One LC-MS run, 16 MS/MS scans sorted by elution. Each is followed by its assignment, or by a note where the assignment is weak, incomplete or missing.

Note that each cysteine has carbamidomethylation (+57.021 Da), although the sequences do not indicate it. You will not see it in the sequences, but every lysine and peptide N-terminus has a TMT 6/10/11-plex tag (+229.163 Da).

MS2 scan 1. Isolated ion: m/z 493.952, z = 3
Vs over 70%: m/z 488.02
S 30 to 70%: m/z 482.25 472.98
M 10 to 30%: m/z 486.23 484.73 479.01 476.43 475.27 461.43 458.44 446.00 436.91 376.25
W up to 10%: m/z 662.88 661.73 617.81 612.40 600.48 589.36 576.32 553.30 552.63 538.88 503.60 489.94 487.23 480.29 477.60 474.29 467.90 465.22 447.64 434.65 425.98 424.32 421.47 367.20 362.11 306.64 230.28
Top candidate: QGSHTQHVK (prob. 95%)
Mods: only the fixed ones
Calculated monoisotopic mass: 1478.8360 Da
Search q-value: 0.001
From protein: Receptor-type tyrosine-protein phosphatase R (Ptprr, Q62132)
Observed mass: 1478.834 Da
Order not fixed by the main ion series: Q1-S3, T5-Q6
Fragment annotation: 376.25: y1; 475.27: y2; 612.40: y3; 421.47: y5++; 489.94: y6++; 474.29: a3; 488.02: parent-H2O+++

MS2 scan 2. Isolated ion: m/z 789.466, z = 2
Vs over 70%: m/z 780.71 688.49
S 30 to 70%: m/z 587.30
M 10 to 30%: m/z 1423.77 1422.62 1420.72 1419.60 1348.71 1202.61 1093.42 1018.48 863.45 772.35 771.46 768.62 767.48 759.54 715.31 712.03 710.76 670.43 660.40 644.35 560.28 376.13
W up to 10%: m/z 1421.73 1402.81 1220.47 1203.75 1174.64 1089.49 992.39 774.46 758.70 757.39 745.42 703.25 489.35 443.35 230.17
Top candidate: VRTESSEALK (prob. 99%)
Mods: only the fixed ones
Calculated monoisotopic mass: 1576.9190 Da
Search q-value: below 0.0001
From protein: Microtubule-associated protein 1A (Map1a, Q9QYR6)
Observed mass: 1576.917 Da
Order not fixed by the main ion series: V1-R2, S5-E7
Fragment annotation: 376.13: y1; 489.35: y2; 560.28: y3; 863.45: y6; 992.39: y7; 1093.42: y8; 715.31: b4; 1018.48: b7; 1089.49: b8; 1202.61: b9; 774.46: a5; 780.71: parent-H2O++; 1203.75: b9 isotope

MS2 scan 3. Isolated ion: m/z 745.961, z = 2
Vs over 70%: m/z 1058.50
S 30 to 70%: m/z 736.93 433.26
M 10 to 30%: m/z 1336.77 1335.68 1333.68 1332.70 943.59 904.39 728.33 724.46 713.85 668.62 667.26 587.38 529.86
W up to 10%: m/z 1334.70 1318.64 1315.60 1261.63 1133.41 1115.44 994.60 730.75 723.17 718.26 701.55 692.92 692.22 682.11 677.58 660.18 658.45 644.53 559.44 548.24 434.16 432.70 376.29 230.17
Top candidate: KGGLEDGK (prob. 99%)
Mods: only the fixed ones
Calculated monoisotopic mass: 1489.9073 Da
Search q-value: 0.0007
From protein: Disks large-associated protein 4 (Dlgap4, B1AZP2)
Observed mass: 1489.907 Da
Order not fixed by the main ion series: L4-E5
Fragment annotation: 376.29: y1; 433.26: y2; 548.24: y3; 904.39: y7; 587.38: b1; 644.53: b2; 701.55: b3; 943.59: b5; 1058.50: b6; 529.86: b6++; 1115.44: b7; 559.44: a1; 736.93: parent-H2O++; 434.16: y2 isotope

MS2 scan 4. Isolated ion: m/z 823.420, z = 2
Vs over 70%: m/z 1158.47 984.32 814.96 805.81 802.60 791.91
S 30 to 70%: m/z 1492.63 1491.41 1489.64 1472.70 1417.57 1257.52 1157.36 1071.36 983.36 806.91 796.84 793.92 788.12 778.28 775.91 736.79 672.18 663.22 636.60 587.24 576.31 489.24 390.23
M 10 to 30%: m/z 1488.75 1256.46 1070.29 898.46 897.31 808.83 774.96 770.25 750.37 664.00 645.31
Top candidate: CVSSPHFQVAER (prob. 99%)
Mods: only the fixed ones
Calculated monoisotopic mass: 1644.8245 Da
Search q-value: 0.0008
Observed mass: 1644.825 Da
Order not fixed by the main ion series: P5-H6, F7-R12
Fragment annotation: 983.36: y8; 1070.29: y9; 1157.36: y10; 1256.46: y11; 390.23: b1; 489.24: b2; 576.31: b3; 663.22: b4; 897.31: b6; 645.31: b4-H2O

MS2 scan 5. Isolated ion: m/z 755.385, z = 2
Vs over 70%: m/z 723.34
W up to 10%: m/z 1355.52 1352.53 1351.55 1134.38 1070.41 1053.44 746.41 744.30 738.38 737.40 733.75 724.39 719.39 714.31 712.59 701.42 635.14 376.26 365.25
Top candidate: YM(+15.99)SFTSGDK (prob. 90%)
Mods: oxidation on M2
Calculated monoisotopic mass: 1508.7587 Da
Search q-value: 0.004
From protein: Serine/threonine-protein kinase PAK 3 (Pak3, Q61036)
Observed mass: 1508.755 Da
Order not fixed by the main ion series: Y1-D8
Fragment annotation: 376.26: y1; 1134.38: b8; 365.25: a1; 746.41: parent-H2O++

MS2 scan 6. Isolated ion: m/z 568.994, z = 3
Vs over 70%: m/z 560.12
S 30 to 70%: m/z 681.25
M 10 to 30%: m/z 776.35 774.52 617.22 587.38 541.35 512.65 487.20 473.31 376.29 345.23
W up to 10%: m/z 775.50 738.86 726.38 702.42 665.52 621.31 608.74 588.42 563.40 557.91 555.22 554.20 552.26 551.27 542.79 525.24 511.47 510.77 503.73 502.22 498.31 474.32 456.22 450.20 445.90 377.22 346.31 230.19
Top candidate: DIREFIDNPK (prob. 99%)
Mods: only the fixed ones
Calculated monoisotopic mass: 1703.9612 Da
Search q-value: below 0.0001
From protein: Mitochondrial chaperone BCS1 (Bcs1l, Q9CZP5)
Observed mass: 1703.960 Da
Order not fixed by the main ion series: I2-F5
Fragment annotation: 376.29: y1; 473.31: y2; 587.38: y3; 702.42: y4; 681.25: y9++; 345.23: b1; 445.90: b5++; 560.12: b7++; 617.22: b8++; 665.52: b9++; 726.38: b4-NH3; 563.40: parent-H2O+++; 377.22: y1 isotope; 474.32: y2 isotope; 588.42: y3 isotope

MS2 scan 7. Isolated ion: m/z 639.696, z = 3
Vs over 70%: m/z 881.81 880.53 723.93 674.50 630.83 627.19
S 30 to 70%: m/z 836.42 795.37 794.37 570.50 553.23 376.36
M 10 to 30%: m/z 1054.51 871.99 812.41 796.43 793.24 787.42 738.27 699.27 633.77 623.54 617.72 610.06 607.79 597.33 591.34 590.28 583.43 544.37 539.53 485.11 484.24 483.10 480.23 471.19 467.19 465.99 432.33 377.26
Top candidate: NLSYRLELEVPQAR (prob. 99%)
Mods: only the fixed ones
Calculated monoisotopic mass: 1916.0683 Da
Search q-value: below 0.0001
From protein: Plakophilin-4 (Pkp4, Q68FH0)
Observed mass: 1916.066 Da
Order not fixed by the main ion series: L2-S3, Y4-R5, L6-E7, P11-Q12
Fragment annotation: 471.19: y4; 570.50: y5; 699.27: y6; 812.41: y7; 1054.51: y9; 787.42: y13++; 544.37: b3; 432.33: b5++; 553.23: b7++; 610.06: b8++; 674.50: b9++; 723.93: b10++; 836.42: b12++; 871.99: b13++; 633.77: parent-H2O+++

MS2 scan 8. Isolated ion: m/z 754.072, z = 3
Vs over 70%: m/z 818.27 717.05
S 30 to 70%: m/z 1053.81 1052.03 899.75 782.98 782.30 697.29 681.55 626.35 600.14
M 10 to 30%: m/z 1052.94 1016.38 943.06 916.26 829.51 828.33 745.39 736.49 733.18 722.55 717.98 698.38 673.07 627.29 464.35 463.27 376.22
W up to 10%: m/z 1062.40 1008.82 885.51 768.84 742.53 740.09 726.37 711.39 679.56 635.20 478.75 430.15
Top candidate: AELRGAEIEYAMAYSK (prob. 98%)
Mods: only the fixed ones
Calculated monoisotopic mass: 2259.1975 Da
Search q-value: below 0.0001
From protein: Myeloid-derived growth factor (Mydgf, Q9CPT4)
Observed mass: 2259.194 Da
Order not fixed by the main ion series: A1-E2, L3-E7, I8-E9
Fragment annotation: 376.22: y1; 463.27: y2; 626.35: y3; 697.29: y4; 828.33: y5; 1062.40: y7; 916.26: y14++; 430.15: b2; 478.75: b7++; 600.14: b9++; 681.55: b10++; 717.05: b11++; 782.30: b12++; 818.27: b13++; 899.75: b14++; 943.06: b15++; 464.35: y2 isotope; 627.29: y3 isotope; 698.38: y4 isotope; 829.51: y5 isotope

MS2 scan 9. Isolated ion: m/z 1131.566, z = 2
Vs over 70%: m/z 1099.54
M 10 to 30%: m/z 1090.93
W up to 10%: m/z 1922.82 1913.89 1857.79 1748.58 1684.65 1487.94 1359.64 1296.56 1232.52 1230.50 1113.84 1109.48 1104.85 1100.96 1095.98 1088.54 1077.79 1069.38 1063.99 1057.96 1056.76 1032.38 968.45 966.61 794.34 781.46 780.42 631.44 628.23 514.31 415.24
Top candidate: NAVNM(+15.99)QETYTAYLIETR (prob. 90%)
Mods: oxidation on M5
Calculated monoisotopic mass: 2261.1201 Da
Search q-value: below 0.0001
Observed mass: 2261.117 Da
Order not fixed by the main ion series: N1-E7, T8-Y9, T10-R17
Fragment annotation: 1230.50: y10; 1296.56: b9

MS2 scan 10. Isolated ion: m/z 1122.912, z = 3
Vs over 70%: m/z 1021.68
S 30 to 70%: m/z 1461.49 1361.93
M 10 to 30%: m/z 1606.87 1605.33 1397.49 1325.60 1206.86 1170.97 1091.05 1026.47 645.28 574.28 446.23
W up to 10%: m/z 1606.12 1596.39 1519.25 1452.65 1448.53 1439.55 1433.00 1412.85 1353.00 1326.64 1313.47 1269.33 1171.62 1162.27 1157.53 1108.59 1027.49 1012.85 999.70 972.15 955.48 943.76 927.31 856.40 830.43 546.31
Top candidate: TDGAAPNVAPSDVGGGGGTNRELTITWAPLSR (prob. 99%)
Mods: only the fixed ones
Calculated monoisotopic mass: 3365.7167 Da
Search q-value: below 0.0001
From protein: Contactin-1 (Cntn1, P12960)
Observed mass: 3365.714 Da
Order not fixed by the main ion series: P10-D12, G15-E22, L23-I25, T26-W27, P29-R32
Fragment annotation: 830.43: y7; 1157.53: y10; 943.76: y18++; 972.15: y19++; 1021.68: y20++; 1170.97: y23++; 1206.86: y24++; 1313.47: y26++; 1361.93: y27++; 1397.49: y28++; 1433.00: y29++; 1461.49: y30++; 1519.25: y31++; 446.23: b2; 574.28: b4; 645.28: b5; 856.40: b7; 955.48: b8; 1026.47: b9; 1325.60: b12; 1269.33: b25++; 1412.85: b27++; 1448.53: b28++; 546.31: a4; 1012.85: y31+++ or y20-H2O++; 1353.00: y27-H2O++ or y27-NH3++; 1452.65: y30-NH3++ or y30-H2O++; 1326.64: b12 isotope

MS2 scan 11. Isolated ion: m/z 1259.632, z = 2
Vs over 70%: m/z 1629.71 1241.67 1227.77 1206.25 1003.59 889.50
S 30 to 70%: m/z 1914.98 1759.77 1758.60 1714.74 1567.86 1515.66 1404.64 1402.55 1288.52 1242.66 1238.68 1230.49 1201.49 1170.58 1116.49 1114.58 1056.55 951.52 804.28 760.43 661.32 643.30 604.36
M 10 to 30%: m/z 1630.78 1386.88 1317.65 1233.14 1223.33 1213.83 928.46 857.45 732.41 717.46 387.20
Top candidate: SSLSGVENLNSSYFSSQDVLR (prob. 99%)
Mods: only the fixed ones
Calculated monoisotopic mass: 2517.2550 Da
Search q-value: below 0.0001
From protein: Zinc finger and BTB domain-containing protein 18 (Zbtb18, Q9WUK6)
Observed mass: 2517.249 Da
Order not fixed by the main ion series: S1-S4, S16-D18, V19-R21
Fragment annotation: 387.20: y3; 717.46: y6; 804.28: y7; 951.52: y8; 1114.58: y9; 1201.49: y10; 1288.52: y11; 1402.55: y12; 1515.66: y13; 1629.71: y14; 1758.60: y15; 1914.98: y17; 604.36: b4; 661.32: b5; 760.43: b6; 889.50: b7; 1003.59: b8; 1116.49: b9; 1230.49: b10; 1317.65: b11; 1404.64: b12; 1567.86: b13; 1714.74: b14; 643.30: b5-H2O; 732.41: a6; 1630.78: y14 isotope; 1759.77: y15 isotope

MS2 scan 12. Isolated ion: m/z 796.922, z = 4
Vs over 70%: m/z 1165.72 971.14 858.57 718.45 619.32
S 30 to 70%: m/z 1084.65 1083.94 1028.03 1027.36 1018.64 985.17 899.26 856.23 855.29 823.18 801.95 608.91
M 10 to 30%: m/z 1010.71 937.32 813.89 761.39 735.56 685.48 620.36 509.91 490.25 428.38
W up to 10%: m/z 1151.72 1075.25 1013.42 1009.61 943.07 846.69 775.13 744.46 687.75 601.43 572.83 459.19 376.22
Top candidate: ECLERSPDTGLDLPQLLYHVENK (prob. 99%)
Mods: only the fixed ones
Calculated monoisotopic mass: 3183.6640 Da
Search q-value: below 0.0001
From protein: Inositol polyphosphate 1-phosphatase (Inpp1, P49442)
Observed mass: 3183.659 Da
Order not fixed by the main ion series: C2-E4, S6-D8, T9-G10, P14-Q15
Fragment annotation: 376.22: y1; 490.25: y2; 619.32: y3; 718.45: y4; 855.29: y5; 428.38: y5++; 1018.64: y6; 509.91: y6++; 985.17: y15++; 943.07: y22+++; 761.39: b4; 459.19: b5++; 608.91: b8++; 687.75: b10++; 744.46: b11++; 801.95: b12++; 858.57: b13++; 971.14: b15++; 1027.36: b16++; 1083.94: b17++; 1165.72: b18++; 823.18: b19+++; 856.23: b20+++; 899.26: b21+++; 601.43: y3-H2O; 1075.25: b17-H2O++; 735.56: y10++ or b11-H2O++; 620.36: y3 isotope

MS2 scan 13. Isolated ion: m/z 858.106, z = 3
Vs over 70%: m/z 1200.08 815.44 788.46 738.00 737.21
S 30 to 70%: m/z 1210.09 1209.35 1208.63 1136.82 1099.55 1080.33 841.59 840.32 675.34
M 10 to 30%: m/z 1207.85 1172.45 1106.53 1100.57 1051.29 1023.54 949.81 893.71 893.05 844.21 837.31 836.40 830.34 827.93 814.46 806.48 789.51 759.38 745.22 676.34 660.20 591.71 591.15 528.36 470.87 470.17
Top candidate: AINFLPVDYEIEYVCRGER (prob. 99%)
Mods: only the fixed ones
Calculated monoisotopic mass: 2571.2994 Da
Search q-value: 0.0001
From protein: Gamma-aminobutyric acid type B receptor subunit 1 (Gabbr1, Q9WV18)
Observed mass: 2571.296 Da
Order not fixed by the main ion series: V7-D8, Y9-E10, I11-E12, Y13-R16, G17-E18
Fragment annotation: 470.17: y7++; 591.15: y9++; 737.21: y11++; 844.21: y13++; 893.05: y14++; 949.81: y15++; 1080.33: y17++; 1136.82: y18++; 528.36: b3; 675.34: b4; 788.46: b5; 1099.55: b8; 1106.53: b16++; 1200.08: b18++; 660.20: y5-NH3; 759.38: y6-NH3; 676.34: b4 isotope; 789.51: b5 isotope; 1100.57: b8 isotope

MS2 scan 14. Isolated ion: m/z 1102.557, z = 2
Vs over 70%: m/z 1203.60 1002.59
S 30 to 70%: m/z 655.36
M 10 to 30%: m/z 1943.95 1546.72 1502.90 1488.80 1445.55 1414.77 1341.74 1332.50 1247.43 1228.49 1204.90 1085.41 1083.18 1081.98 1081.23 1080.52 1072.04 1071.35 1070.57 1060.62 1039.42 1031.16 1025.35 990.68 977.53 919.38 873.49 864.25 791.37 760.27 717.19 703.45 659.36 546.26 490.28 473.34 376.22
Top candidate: FVAEDLSQDCFWTK (prob. 60%); or PYNPEERPTTAAGTSLDR (prob. 15%)
Observed mass: 2203.099 Da
Fragment annotation (best match): 376.22: y1; 1085.41: y6; 791.37: b5

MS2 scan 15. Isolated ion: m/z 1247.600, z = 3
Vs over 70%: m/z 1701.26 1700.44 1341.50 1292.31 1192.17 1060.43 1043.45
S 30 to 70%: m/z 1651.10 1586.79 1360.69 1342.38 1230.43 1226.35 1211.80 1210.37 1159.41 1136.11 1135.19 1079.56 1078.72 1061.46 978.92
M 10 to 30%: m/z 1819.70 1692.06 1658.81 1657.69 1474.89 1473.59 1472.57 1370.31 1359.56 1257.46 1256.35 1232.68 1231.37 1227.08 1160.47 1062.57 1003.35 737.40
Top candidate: NYMVQTEDQYGFIHEALLEAVGCGNTEVPAR (prob. 90%)
Mods: only the fixed ones
Calculated monoisotopic mass: 3739.7813 Da
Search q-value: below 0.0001
From protein: Receptor-type tyrosine-protein phosphatase S (Ptprs, B0V2N1)
Observed mass: 3739.778 Da
Order not fixed by the main ion series: N1-V4, Q5-D8, Q9-E15, C23-R31
Fragment annotation: 1003.35: y9; 1060.43: y10; 1159.41: y11; 1230.43: y12; 1359.56: y13; 1472.57: y14; 737.40: b4; 1210.37: b8; 1043.45: b15++; 1078.72: b16++; 1135.19: b17++; 1256.35: b19++; 1360.69: b22-H2O++; 1473.59: a10; 1257.46: y23-NH3++ or y23-H2O++; 1160.47: y11 isotope; 1231.37: y12 isotope

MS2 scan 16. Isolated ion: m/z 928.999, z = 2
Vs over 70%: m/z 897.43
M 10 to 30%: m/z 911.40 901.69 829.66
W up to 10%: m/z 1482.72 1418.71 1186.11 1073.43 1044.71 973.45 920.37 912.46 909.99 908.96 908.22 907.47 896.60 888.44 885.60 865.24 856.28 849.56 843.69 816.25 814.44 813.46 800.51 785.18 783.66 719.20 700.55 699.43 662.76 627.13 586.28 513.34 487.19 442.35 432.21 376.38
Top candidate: LVAAMEEVFM(+15.99)DK (prob. 90%)
Mods: oxidation on M10
Calculated monoisotopic mass: 1855.9829 Da
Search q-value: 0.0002
From protein: Deubiquitinating protein VCPIP1 (Vcpip1, Q8CDG3)
Observed mass: 1855.983 Da
Order not fixed by the main ion series: L1-V2, A4-E7, V8-D11
Fragment annotation: 376.38: y1; 442.35: b2; 513.34: b3; 973.45: b7

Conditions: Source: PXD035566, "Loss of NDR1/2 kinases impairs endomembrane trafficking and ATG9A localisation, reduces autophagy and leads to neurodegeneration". Source organism: Mus musculus. The sample: strain: C57BL/6J background; material: hippocampus; time: postnatal day 20; extract: total proteome (phospho-enrichment flow-through), high-pH reversed-phase fraction; tmt mix: 5 control and 5 Ndr1/2 double knockout hippocampi; fraction: high-pH fraction 4. For digestion, trypsin was used. Precursors were fragmented using CID; instrument: Orbitrap Eclipse. The fragment scans are low resolution (about ±0.5 m/z).